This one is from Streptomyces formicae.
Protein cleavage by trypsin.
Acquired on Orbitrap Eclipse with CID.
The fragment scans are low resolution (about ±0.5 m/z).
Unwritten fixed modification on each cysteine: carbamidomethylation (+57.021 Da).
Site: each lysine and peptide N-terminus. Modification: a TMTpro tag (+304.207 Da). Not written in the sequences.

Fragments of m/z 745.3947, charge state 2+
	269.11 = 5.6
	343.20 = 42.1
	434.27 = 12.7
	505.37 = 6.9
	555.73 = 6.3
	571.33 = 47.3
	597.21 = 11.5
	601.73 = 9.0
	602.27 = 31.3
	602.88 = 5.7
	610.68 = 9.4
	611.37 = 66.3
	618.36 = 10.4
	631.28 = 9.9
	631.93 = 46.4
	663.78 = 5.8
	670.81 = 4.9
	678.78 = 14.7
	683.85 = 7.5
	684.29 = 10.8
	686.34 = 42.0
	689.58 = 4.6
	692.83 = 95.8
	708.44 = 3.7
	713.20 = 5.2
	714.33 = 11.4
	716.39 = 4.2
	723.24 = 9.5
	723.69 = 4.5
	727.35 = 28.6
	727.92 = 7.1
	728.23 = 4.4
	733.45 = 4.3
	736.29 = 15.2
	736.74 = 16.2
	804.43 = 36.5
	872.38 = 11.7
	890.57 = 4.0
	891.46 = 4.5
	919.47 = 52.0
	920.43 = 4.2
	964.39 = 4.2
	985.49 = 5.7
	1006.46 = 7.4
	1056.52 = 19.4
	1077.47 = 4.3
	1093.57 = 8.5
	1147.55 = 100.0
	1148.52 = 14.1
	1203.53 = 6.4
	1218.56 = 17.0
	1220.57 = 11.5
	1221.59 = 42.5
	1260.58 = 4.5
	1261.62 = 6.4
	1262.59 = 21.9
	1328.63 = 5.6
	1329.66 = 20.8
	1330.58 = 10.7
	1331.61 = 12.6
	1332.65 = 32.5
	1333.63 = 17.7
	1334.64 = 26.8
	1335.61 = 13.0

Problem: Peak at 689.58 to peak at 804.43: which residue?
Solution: The step is 114.85; aspartate (D) has residue mass 115.03 and matches it.

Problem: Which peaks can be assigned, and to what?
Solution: y3 (343.20), b1 (434.27), b2 (505.37), y5 (571.33), b3 (618.36), y6 (686.34), b4 (689.58), precursor-18^2 (736.29), b5 (804.43), y8 (872.38), a6 (891.46), b6 (919.47), b6+i (920.43), y9 (985.49), y10 (1056.52), b8 (1147.55), b8+i (1148.52), b9 (1218.56)

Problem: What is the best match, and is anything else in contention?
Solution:
  EALADDLDAPR (confidence 99%)